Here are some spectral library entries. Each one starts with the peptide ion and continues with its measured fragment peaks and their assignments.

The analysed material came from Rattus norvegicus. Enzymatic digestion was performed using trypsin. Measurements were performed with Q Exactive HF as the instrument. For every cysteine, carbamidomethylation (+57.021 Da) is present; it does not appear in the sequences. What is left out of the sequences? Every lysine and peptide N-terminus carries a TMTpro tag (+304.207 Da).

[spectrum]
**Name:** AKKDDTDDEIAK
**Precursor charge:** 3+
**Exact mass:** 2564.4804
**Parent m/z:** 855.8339
m/z (Th)	RA	label
230.170	4.2
232.177	2.3
305.214	2.5	whole tag
376.251	1.2	b1
451.320	4.6	y1
522.357	5.1	y2
635.441	2.2	y3
764.483	4.7	y4
808.554	1.3	b2
879.511	4.6	y5
1095.583	4.4	y7
1196.176	2.7
1196.663	1.3
1198.757	1.6
1210.610	3.3	y8
1240.856	1.2	b3
1309.772	1.7
1312.782	3.9
1325.639	1.3	y9
1355.882	6.0	b4
1470.910	9.0	b5
1526.851	3.7
1641.877	4.1
1686.984	6.6	b7
1770.920	2.3
1802.011	7.9	b8
1885.010	2.3
1903.058	1.2	a9
1931.053	6.7	b9
1955.039	1.8
1957.046	1.1
2016.143	1.3	a10
2030.108	1.3
2044.137	5.4	b10
2101.143	1.7
2115.175	4.0	b11
2173.181	1.6
2178.201	1.7
2227.195	1.6
2232.214	1.3
2245.220	4.3
2249.233	5.2
2261.281	3.7
2334.317	7.9
2376.327	1.6
2387.333	7.3
2405.353	100.0
2434.350	4.6
2547.477	3.4
2565.486	76.5	precursor
Posterior probability: 99%

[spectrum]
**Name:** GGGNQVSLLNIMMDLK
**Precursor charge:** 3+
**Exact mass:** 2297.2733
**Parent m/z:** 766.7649
m/z (Th)	RA	label
110.071	9.9
119.049	3.0
120.081	19.5
136.076	50.0
155.082	2.6
159.092	4.9
173.128	3.1
175.119	3.4
200.139	3.8
201.069	2.6
201.123	4.5
216.098	2.6
223.108	8.3
226.082	4.3
228.134	7.8
230.170	5.8
233.180	3.3
244.093	6.5
251.101	3.0
295.665	4.6
305.214	9.0	whole tag
315.130	2.6
323.226	3.1
341.218	4.0	int LLN
348.257	8.4
362.236	4.1	b1
364.133	5.5
370.239	9.5
388.288	4.4
406.262	2.6
418.298	3.6
433.274	3.2
451.320	33.4	y1
461.305	7.3
476.280	3.5	b3
509.289	2.6
554.333	6.0
557.303	2.8
564.404	17.4	y2
571.301	2.5
588.405	4.3
590.321	6.4	b4
603.380	2.9
607.348	8.6
608.373	17.7
619.351	4.3
639.420	3.7
666.415	4.5
667.418	21.8
679.434	16.7	y3
715.358	2.6
717.440	4.0
718.380	44.3	b5
732.435	6.7
738.415	3.0
738.492	3.5
745.432	26.4
789.453	2.7	a6
802.453	49.0
810.472	18.9	y4
817.448	30.3	b6
852.417	5.8
869.443	8.2
886.470	51.6	b7-18
887.543	14.4
891.392	3.4
893.458	4.1
904.480	27.3	b7
915.537	23.1
941.512	24.8	y5
962.432	3.4
971.559	3.1
999.555	21.7	b8-18
1017.567	10.8	b8
1042.587	2.5
1044.580	32.7
1054.597	3.6	y6
1125.495	2.8
1130.630	11.5
1130.651	5.2	b9
1158.622	87.2
1168.640	6.4	y7
1244.694	5.0	b10
1260.675	10.1
1277.696	45.9
1287.679	6.9
1305.692	100.0
1357.777	12.4	b11
1373.761	3.2
1375.757	2.5
1390.779	8.0
1401.761	5.9
1418.775	23.2
1504.827	3.1
1515.804	5.1
1533.818	24.6
1644.844	8.3
1662.864	23.0
1732.902	3.1
1801.917	7.5
Posterior probability: 99%

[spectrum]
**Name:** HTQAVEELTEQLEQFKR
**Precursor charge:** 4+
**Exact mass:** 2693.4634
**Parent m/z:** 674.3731
m/z (Th)	RA	label
110.071	8.9	imm. H
120.081	6.0	imm. F
143.118	4.3
175.119	9.5	y1
201.123	3.4	int VE-28
207.643	8.4
215.139	3.2	int LT
221.640	10.0	b1^2
229.118	4.2	int VE
230.114	5.6	int TQ
230.170	5.6
231.098	3.8	int TE
233.180	3.4
249.161	5.5
259.092	6.4	int EE
301.151	4.0	int TQA
305.214	7.2	whole tag
323.225	8.7
348.257	5.6
358.158	5.1	int VEE
362.707	10.6	b4-18^2
414.279	8.1	a1
441.777	5.2	y4^2
442.274	29.1	b1
451.320	7.0
499.295	7.6
515.324	7.2	a2
525.311	26.1	b2-18
542.337	8.9
543.321	27.4	b2
560.347	13.8
599.359	5.1
625.375	9.7
627.354	16.3
643.385	18.5	a3
653.369	39.1	b3-18
671.380	82.7	b3
698.391	9.7
714.422	9.6	a4
725.385	5.2	b4-17
742.417	100.0	b4
774.470	3.1
796.460	3.5
813.490	16.8	a5
841.485	27.2	b5
882.548	5.3	y4
970.528	30.3	b6
994.562	3.3	y5-17
1011.591	11.1	y5
1066.651	3.7
1075.580	3.7
1082.551	3.3	b7-17
1092.600	7.8
1099.571	26.4	b7
1124.676	15.8	y6
1196.696	13.1
1221.643	4.3
1224.651	6.0
1235.709	5.2	y7-17
1244.822	3.7
1252.736	27.1	y7
1261.829	4.6
1295.690	3.7	b9-18
1295.766	4.4
1304.729	3.2
1307.678	3.4
1322.690	16.4
1325.699	12.0
1363.766	4.3	y8-18
1381.777	33.5	y8
1424.896	5.4
1435.774	13.4
1439.786	5.8
1465.792	3.6	y9-17
1482.824	97.7	y9
1549.808	5.8
1564.818	12.3
1568.829	6.0
1577.893	4.5	y10-18
1595.908	51.0	y10
1675.842	6.8
1679.859	4.0
1693.860	21.2
1697.872	9.9
1706.932	12.7	y11-18
1724.950	50.3	y11
1792.928	4.4
1795.937	6.3
1817.968	5.4
1835.980	22.1	y12-18
1853.993	87.3	y12
1863.965	6.0
1935.050	3.4	y13-18
1953.062	27.3	y13
2006.085	5.5	y14-18
2020.211	13.5
2024.095	19.8	y14
2135.128	3.2	y15-17
2422.291	4.5
2635.443	4.5
Posterior probability: 99%